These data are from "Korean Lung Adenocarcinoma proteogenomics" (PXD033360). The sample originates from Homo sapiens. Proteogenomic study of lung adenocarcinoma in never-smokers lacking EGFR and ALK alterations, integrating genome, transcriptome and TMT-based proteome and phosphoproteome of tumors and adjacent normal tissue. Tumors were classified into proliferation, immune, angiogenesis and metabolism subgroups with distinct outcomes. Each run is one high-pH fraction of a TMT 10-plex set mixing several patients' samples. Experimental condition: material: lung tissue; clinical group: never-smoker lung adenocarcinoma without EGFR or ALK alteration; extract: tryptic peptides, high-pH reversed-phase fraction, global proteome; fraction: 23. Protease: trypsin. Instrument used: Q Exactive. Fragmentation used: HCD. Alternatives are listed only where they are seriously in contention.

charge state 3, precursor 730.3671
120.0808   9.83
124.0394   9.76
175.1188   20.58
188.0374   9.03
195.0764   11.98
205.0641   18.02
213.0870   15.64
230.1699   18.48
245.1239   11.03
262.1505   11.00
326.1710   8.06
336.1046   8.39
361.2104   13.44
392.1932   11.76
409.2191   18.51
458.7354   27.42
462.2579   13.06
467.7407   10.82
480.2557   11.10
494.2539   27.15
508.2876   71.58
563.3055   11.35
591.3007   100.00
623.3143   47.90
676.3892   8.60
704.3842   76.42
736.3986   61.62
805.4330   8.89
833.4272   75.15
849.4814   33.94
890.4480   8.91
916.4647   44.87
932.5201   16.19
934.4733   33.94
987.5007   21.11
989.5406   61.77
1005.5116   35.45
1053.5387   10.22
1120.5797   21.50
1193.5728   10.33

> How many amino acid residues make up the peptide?
Its length is 17 residues.

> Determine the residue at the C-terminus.
Arginine (R).

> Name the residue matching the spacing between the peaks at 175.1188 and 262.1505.
The difference is 87.0317, which corresponds to serine (S), residue mass 87.0320.

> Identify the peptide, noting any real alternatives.
(tmt)-MTELETAMGM(ox)IIDVFSR
Confidence: secure

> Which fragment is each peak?
- F immonium, 120.0808
- y1, 175.1188
- internal GM(ox), 205.0641
- cleaved tag, 230.1699
- y2-NH3, 245.1239
- y2, 262.1505
- internal MGM(ox), 336.1046
- b1, 361.2104
- y3-NH3, 392.1932
- y3, 409.2191
- b2, 462.2579
- y4, 508.2876
- a3, 563.3055
- b3, 591.3007
- y5, 623.3143
- a4, 676.3892
- b4, 704.3842
- y6, 736.3986
- a5, 805.4330
- b5, 833.4272
- y7, 849.4814
- b6-H2O, 916.4647
- y8-CH4SO, 932.5201
- b6, 934.4733
- b7-H2O, 987.5007
- y9-CH4SO, 989.5406
- b7, 1005.5116
- y9, 1053.5387
- y10-CH4SO, 1120.5797
- b9, 1193.5728

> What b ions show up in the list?
b1, b2, b3, b4, b5, b6, b7 and b9.

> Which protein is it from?
Protein S100-P (S100P, P25815), residues 1 to 17.